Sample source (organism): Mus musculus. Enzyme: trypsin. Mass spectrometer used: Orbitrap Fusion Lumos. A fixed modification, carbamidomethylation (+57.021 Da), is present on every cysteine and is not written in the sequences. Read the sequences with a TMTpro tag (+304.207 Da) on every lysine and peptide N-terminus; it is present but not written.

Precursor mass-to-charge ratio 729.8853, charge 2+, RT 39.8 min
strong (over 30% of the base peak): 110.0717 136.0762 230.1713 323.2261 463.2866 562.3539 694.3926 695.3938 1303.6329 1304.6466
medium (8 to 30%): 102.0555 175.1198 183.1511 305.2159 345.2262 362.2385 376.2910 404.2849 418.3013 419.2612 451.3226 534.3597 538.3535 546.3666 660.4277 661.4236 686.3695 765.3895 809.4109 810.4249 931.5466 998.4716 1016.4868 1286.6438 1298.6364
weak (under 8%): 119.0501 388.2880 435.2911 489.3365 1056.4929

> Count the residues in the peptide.
Residues: 10.

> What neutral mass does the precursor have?
1457.756 Da, obtained as 2 × (m/z − 1.00728).

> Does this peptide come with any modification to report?
No, there is none to report.

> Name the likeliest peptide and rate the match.
1) VMDDYSVIGR (confidence 0.99)

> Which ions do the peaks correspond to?
imm. Y: 136.0762
y6: 694.3926
whole tag: 305.2159
y1: 175.1198
b1: 404.2849
a1: 376.2910
y3: 345.2262

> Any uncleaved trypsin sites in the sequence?
No missed cleavages.

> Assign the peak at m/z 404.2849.
m/z 404.2849 is due to b1, that is, the first residue (V), charge 1+.

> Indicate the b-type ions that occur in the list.
b1.

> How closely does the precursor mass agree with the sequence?
Theory gives m/z 729.8827; the error is then +3.5 ppm.